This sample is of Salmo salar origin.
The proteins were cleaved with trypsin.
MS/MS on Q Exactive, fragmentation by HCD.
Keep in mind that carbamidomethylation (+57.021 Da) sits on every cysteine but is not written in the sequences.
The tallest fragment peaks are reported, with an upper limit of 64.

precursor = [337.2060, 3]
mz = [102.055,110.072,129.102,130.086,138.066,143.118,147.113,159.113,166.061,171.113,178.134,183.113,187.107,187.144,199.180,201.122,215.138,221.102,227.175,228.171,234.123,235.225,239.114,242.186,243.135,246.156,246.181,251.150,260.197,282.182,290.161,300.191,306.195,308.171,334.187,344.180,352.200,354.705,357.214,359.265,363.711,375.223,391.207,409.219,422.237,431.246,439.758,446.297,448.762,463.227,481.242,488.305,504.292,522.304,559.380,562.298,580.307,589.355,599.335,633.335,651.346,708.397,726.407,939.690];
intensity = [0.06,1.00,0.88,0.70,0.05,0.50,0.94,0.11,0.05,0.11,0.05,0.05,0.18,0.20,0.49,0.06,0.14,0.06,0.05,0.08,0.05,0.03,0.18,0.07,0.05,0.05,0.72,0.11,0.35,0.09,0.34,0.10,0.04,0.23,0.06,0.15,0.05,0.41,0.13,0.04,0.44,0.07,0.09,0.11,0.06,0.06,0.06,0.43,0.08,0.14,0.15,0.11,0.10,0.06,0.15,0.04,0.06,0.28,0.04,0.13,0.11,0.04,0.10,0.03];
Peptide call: LGLHTIEVK
How sure: 99%
Other contenders: none in contention
Modifications: none
Monoisotopic mass: 1008.5968 Da
Error: -0.6 ppm
Order not shown by the fragments: none
Marked peaks:
| m/z | ion |
|---|---|
| 102.06 | imm(E) |
| 110.07 | imm(H) |
| 129.10 | y_1-H2O |
| 130.09 | y_1-NH3 |
| 143.12 | a_2 |
| 147.11 | y_1 |
| 171.11 | b_2 |
| 187.14 | int. TI-CO |
| 215.14 | int. TI |
| 221.10 | int. HT-H2O |
| 228.17 | y_2-H2O |
| 239.11 | int. HT |
| 243.14 | int. IE |
| 246.18 | y_2 |
| 251.15 | int. LH |
| 308.17 | int. GLH |
| 334.19 | int. LHT-H2O |
| 344.18 | int. TIE |
| 352.20 | int. LHT |
| 354.71 | y_6-H2O++ |
| 357.21 | y_3-H2O |
| 363.71 | y_6++ |
| 375.22 | y_3 |
| 409.22 | int. GLHT |
| 439.76 | y_8-H2O++ |
| 448.76 | y_8++ |
| 481.24 | int. HTIE |
| 488.31 | y_4 |
| 504.29 | b_5-H2O |
| 522.30 | b_5 |
| 589.36 | y_5 |
| 708.40 | y_6-H2O |
| 726.41 | y_6 |